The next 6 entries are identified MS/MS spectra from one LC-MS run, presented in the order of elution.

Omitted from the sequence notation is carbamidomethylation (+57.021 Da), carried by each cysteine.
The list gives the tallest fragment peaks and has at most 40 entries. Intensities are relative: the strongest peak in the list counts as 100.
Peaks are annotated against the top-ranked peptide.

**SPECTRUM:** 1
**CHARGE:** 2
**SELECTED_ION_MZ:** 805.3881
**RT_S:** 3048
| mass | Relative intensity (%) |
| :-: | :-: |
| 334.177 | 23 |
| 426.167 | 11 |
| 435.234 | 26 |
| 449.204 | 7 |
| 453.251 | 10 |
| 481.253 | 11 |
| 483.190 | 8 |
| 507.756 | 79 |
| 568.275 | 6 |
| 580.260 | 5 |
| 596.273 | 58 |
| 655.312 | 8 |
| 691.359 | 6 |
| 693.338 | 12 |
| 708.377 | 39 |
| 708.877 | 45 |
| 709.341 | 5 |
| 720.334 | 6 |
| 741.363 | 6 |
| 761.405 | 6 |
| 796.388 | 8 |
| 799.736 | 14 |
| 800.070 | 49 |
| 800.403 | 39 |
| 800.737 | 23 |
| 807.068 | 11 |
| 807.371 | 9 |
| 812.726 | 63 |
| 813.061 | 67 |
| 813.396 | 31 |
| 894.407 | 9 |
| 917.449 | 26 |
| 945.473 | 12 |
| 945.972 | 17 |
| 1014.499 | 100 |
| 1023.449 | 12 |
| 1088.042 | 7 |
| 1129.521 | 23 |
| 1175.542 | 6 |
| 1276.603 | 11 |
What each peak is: y3 +PYR = 435.234; y5 +QQ = 691.359; y7 +PE = 917.449; y8 +P = 1014.499; y8^2 = 507.756; y9 +D = 1129.521; y10 +F = 1276.603; y11^2 +Y = 720.334; b3 +LGY = 334.177; b4 +F = 481.253; b5 +D = 596.273; b6 +P = 693.338; b10 = 1175.542; a4 = 453.251; a5 = 568.275; parent-H2O^2 = 796.388; internal YFD = 426.167; internal GYFD = 483.190
Ranking: {"LGYFDPPEQQPYR": "firm"}

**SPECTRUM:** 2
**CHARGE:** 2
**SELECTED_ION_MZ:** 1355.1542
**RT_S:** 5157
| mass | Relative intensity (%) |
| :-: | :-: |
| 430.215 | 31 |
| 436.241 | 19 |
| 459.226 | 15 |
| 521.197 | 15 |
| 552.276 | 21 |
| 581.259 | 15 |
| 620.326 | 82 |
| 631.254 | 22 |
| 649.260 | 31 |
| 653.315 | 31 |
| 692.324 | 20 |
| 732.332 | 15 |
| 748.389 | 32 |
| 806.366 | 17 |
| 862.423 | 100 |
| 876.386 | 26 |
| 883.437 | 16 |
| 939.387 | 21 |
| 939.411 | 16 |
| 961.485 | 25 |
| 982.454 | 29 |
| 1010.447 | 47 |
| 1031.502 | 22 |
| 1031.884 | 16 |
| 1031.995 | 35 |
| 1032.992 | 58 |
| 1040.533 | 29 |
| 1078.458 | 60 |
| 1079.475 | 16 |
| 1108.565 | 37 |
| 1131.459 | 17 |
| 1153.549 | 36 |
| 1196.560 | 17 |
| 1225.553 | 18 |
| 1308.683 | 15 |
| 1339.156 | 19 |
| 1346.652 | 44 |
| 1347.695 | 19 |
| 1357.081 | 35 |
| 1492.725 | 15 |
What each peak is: y4 = 436.241; y6 +PS = 620.326; y7 +Q = 748.389; y8 +N = 862.423; y9 +V = 961.485; y10 +F = 1108.565; y12 +SI = 1308.683; b5 = 552.276; b6 +T = 653.315; b9 +GND = 939.411; b10 +A = 1010.447; b7-H2O = 692.324; b8-H2O = 806.366; a10 = 982.454; parent-NH3^2 = 1346.652
Ranking: {"YSTVTTGNDAPFFSIFVNQPSTSTK": "good"}

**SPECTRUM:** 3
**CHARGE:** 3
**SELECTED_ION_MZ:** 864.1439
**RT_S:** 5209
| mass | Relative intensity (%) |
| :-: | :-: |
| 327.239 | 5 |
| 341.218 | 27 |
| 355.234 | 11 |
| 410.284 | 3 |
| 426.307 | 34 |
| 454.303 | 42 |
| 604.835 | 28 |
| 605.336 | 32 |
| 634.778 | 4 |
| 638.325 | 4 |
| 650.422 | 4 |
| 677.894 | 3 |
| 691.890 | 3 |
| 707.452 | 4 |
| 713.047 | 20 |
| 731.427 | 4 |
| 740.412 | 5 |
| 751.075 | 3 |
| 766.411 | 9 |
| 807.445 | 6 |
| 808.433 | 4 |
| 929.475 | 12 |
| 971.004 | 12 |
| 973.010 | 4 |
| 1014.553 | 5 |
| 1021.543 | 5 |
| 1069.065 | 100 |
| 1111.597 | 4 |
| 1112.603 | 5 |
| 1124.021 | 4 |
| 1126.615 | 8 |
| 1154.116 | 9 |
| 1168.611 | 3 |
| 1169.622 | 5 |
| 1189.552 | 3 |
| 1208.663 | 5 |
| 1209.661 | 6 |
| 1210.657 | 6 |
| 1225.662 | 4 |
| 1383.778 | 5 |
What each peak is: y6 = 731.427; y8 +PW = 1014.553; y9 +P = 1111.597; y10 +P = 1208.663; y10^2 = 604.835; y17^2 = 971.004; y19^2 +PV = 1069.065; y21^2 +GI = 1154.116; y22^2 +L = 1210.657; y22^3 = 807.445; b4 = 341.218; b5 +I = 454.303; b7 +PV = 650.422; b8 +G = 707.452; b14^2 = 691.890; b15^2 +P = 740.412; a5 = 426.307; internal ALGI = 355.234; y10^2 M+1 = 605.336; y9 M+1 = 1112.603; y10 M+1 = 1209.661
Ranking: {"VALGIPVGPTADKYPPPWLIAMQR": "good"}

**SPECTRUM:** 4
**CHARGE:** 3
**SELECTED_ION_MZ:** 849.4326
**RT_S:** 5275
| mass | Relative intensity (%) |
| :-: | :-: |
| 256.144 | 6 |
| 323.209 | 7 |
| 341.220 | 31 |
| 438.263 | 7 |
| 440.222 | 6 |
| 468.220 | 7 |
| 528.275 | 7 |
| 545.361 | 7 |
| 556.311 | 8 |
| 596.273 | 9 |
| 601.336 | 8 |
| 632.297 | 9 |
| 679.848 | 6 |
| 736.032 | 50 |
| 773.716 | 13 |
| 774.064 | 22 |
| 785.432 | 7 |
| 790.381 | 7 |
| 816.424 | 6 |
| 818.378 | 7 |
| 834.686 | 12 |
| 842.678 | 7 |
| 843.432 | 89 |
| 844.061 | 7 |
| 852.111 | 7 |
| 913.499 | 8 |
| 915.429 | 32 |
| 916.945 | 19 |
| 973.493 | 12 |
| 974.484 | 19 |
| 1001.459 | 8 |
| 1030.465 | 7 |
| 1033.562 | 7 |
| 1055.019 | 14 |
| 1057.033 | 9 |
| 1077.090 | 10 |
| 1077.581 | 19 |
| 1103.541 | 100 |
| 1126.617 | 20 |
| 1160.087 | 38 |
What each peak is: y6 = 632.297; y7 +W = 818.378; y8 +P = 915.429; y9 +D = 1030.465; y16^2 = 916.945; y17^2 +I = 973.493; y18^2 +Y = 1055.019; y19^2 +P = 1103.541; y19^3 = 736.032; y20^2 +L = 1160.087; b3 +QVL = 341.220; b4 +P = 438.263; b5 +Y = 601.336; b14^2 = 816.424; b3-H2O = 323.209; parent-H2O^3 = 843.432
Ranking: {"QVLPYIADDIIFKDPWQEGGNK": "good"}

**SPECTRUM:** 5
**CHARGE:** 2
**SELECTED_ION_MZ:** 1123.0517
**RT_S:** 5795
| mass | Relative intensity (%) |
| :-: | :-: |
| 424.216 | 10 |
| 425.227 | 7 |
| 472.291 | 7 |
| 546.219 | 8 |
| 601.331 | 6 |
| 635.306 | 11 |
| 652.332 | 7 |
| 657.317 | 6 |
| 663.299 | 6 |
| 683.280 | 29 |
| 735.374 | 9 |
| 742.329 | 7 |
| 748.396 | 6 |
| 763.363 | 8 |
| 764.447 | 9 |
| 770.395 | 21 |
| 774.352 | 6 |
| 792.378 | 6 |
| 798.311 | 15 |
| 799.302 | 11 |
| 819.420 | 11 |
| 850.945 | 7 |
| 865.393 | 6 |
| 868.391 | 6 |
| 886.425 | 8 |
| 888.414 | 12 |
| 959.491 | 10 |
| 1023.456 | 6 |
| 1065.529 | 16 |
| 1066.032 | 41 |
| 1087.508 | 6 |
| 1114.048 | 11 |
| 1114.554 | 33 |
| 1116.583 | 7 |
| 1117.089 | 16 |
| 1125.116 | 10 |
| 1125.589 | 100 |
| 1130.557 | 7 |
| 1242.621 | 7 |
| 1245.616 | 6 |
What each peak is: y6 = 764.447; y16^2 = 959.491; y18^2 +PD = 1065.529; b5 = 546.219; b6 +H = 683.280; b7 +D = 798.311; parent-H2O^2 = 1114.048
Ranking: {"DPDAFHDPLMQVDLLDYLK": "good"}

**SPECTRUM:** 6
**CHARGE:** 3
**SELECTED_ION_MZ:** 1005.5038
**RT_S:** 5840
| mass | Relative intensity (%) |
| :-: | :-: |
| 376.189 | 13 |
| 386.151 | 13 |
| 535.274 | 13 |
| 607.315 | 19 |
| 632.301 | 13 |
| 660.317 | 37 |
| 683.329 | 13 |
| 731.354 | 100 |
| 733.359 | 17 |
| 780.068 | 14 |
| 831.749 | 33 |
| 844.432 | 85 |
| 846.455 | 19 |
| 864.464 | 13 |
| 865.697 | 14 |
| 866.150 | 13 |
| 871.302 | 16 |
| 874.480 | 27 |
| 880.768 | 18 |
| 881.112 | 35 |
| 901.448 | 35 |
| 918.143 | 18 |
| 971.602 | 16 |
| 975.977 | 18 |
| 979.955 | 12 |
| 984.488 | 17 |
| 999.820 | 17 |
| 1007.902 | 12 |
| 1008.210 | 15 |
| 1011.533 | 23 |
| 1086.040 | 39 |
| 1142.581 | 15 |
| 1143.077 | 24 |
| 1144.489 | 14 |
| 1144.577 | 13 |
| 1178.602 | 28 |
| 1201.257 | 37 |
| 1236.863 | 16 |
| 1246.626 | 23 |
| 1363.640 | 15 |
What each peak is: y7 = 874.480; y8 +H = 1011.533; y10^2 +MA = 607.315; y19^2 = 1086.040; y20^2 +I = 1142.581; y22^2 +HA = 1246.626; y24^3 +IF = 918.143; b3 +DFI = 376.189; b5 +FH = 660.317; b6 +A = 731.354; b7 +I = 844.432; b8 +G = 901.448; b12 = 1363.640; parent-NH3^3 = 999.820; y20^2 M+1 = 1143.077
Ranking: {"DFIFHAIGFEGEPILDMAHIVQCLNK": "good"}

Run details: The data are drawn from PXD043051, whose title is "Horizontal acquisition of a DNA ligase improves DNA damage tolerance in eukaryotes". Sample species: Adineta vaga. Experimental condition: material: whole animal soluble protein extract. Digestion of the proteins employed trypsin. Instrument for these spectra: timsTOF Pro.